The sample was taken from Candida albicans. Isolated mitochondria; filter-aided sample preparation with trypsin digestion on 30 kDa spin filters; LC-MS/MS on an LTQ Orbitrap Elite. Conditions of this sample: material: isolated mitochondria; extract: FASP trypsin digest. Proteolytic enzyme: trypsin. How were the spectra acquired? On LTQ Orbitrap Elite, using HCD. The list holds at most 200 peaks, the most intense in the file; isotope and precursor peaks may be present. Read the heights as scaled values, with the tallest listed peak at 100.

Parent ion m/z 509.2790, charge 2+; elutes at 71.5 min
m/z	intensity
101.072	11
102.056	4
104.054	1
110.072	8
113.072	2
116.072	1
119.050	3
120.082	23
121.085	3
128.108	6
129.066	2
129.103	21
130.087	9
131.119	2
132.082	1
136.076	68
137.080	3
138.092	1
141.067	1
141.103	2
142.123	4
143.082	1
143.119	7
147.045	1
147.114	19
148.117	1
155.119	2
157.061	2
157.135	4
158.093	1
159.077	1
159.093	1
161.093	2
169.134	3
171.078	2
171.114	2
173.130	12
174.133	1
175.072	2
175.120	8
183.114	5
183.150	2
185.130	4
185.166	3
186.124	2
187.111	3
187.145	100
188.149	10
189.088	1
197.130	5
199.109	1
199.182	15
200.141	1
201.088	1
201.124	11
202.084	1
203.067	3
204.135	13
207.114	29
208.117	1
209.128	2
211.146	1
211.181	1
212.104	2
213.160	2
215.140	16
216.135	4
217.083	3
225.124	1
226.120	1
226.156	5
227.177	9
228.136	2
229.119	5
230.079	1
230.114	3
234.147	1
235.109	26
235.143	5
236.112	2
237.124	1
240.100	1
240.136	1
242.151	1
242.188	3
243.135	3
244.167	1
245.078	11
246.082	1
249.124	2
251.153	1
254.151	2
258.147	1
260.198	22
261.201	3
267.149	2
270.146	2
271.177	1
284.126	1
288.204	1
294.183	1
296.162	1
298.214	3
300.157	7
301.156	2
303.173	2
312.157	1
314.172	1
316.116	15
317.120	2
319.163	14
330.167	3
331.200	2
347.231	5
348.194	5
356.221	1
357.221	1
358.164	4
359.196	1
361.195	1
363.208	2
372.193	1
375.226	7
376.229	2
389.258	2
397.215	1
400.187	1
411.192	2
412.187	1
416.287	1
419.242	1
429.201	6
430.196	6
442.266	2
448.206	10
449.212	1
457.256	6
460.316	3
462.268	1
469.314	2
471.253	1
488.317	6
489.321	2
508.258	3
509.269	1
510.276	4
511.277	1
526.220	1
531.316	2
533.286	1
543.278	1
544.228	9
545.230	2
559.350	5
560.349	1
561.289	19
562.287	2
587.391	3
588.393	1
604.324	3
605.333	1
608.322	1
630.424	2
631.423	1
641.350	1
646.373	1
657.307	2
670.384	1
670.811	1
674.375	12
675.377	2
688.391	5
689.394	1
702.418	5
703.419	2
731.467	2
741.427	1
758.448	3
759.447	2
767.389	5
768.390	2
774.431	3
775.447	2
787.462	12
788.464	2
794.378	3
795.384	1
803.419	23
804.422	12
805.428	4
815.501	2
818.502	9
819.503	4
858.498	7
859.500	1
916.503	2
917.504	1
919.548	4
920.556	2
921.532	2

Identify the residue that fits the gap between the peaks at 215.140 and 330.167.
Gap: 115.027 | Match: aspartate (D) | Residue mass: 115.027

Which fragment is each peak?
y1 +K at 147.114 | y2 +I at 260.198 | y3 +D at 375.226 | y5 +AL at 559.350 | y6 +E at 688.391 | y7 +D at 803.419 | y8 +L at 916.503 | b2 +TL at 215.140 | b3 +D at 330.167 | y1-H2O at 129.103 | y1-NH3 at 130.087 | y2-H2O at 242.188 | y6-H2O at 670.384 | b2-H2O at 197.130 | b3-H2O at 312.157 | a2 at 187.145 | int EAL-H2O at 296.162 | int ALD at 300.157 | int EAL at 314.172 | int DEA at 316.116 | int LDE at 358.164 | int LDEA at 429.201 | immonium E at 102.056 | y1 iso1 at 148.117 | a2 iso1 at 188.149 | y2 iso1 at 261.201 | int DEA iso1 at 317.120 | y3 iso1 at 376.229 | y5 iso1 at 560.349 | y6 iso1 at 689.394 | y7 iso1 at 804.422 | y7 iso2 at 805.428 | y8 iso1 at 917.504

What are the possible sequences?
#1 TLDEALDIK (99%)

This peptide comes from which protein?
Iron-sulfur cluster assembly protein (ISU1, Q5AGZ0), residues 115 to 123.

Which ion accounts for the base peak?
m/z 187.145: a2, the first 2 residues (TL), charge 1+, minus CO.

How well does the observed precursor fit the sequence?
The deviation from the calculated m/z of 509.2768 is +4.4 ppm.